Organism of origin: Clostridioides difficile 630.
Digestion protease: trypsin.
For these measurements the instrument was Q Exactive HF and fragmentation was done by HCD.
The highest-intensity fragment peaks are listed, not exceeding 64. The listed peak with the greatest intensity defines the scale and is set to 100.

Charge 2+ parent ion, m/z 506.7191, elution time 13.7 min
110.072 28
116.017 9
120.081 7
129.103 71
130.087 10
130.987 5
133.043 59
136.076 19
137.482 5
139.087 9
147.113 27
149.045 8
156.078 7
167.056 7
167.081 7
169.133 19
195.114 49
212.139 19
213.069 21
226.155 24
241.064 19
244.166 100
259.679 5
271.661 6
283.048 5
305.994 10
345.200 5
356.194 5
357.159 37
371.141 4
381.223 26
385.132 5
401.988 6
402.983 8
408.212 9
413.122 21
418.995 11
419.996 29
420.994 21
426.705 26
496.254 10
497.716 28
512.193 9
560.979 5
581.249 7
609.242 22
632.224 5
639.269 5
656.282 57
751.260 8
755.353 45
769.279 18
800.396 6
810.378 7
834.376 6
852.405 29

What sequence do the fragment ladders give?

Given a precursor m/z of 506.7191 and a charge of 2+, the neutral mass equals 1011.424 Da.

y series (read from the C-terminus; start 19.018, water plus a proton):
y1 147.113: +128.095 = K
y2 244.166: +97.053 = P
y3 381.223: +137.057 = H
y4 496.254: +115.031 = D
y5 656.282: +160.028 = C(+57.02)
y6 755.353: +99.071 = V
y7 852.405: +97.052 = P
What remains between the final y ion and the whole peptide (MH+)? 160.03 = C(+57.02)

Stepping through the b ions from the N-terminus, beginning from a proton (1.007):
b(n) 357.159: +356.152 = a gap, left open
b(n) 632.224: +275.065 = a gap that could be C(+57.02) + D
b(n) 769.279: +137.055 = H
Step from the last b ion to MH+ less water: 225.14 = a gap that could be K + P

The match is the peptide C(+57.02)PVC(+57.02)DHPK. Its calculated mass is 1011.427 Da.

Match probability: 99%
Annotation:
y1+: 147.11
y2+: 244.17
y3+: 381.22
y4+: 496.25
y5+: 656.28
y6+: 755.35
y7+: 852.41
y7++: 426.71
b3+: 357.16
b5+: 632.22
b6+: 769.28
y1-H2O+: 129.10
y1-NH3+: 130.09
y2-H2O+: 226.16
b6-H2O+: 751.26
a1+: 133.04
p-H2O++: 497.72
internal C(+57.02)DH: 413.12
internal VC(+57.02)DH: 512.19
internal PVC(+57.02)DH: 609.24
immonium H: 110.07